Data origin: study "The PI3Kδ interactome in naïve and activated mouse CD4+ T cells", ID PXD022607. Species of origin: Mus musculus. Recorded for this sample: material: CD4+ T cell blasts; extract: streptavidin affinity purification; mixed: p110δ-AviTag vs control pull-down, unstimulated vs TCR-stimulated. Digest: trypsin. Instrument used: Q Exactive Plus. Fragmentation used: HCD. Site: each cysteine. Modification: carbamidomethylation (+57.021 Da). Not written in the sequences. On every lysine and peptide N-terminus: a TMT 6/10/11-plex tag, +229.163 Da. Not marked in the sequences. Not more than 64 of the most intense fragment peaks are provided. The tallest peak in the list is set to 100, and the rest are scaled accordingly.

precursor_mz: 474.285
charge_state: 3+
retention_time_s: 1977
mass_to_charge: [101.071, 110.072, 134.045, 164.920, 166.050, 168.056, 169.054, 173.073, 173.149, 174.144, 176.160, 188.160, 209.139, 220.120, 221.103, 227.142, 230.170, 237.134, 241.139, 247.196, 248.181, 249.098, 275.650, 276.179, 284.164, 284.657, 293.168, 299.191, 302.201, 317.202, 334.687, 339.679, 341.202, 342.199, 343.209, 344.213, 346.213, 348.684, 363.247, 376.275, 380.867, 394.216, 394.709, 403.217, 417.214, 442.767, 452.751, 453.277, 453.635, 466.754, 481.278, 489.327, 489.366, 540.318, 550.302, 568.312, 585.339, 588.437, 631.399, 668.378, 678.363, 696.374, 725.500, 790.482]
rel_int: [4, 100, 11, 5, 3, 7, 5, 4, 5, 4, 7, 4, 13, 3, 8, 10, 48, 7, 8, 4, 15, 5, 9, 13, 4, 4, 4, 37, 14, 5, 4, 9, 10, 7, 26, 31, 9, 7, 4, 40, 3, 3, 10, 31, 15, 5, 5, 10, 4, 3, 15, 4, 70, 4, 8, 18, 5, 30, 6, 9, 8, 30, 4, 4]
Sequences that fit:
  NHSQHVLK	99%
PTMs: only the fixed ones
Explained intensity: 62%
Bond coverage: 7 of 7
Source protein: Rho GTPase-activating protein 15 (Arhgap15, Q811M1)
Order taken from the database: none
Labelled peaks: 110.072 immonium H, 489.366 y2, 230.170 intact tag, 376.275 y1, 344.213 b1, 588.437 y3, 696.374 b4, 568.312 b3, 417.214 b5^2, 481.278 b2, 209.139 internal HV-CO, 453.277 a2, 275.650 b3-H2O^2, 668.378 a4, 339.679 b4-H2O^2, 241.139 b2^2, 678.363 b4-H2O, 550.302 b3-H2O, 237.134 internal HV, 348.684 b4^2, 725.500 y4, 363.247 y4^2, 284.657 b3^2, 101.071 immonium Q, 540.318 a3, 466.754 b6^2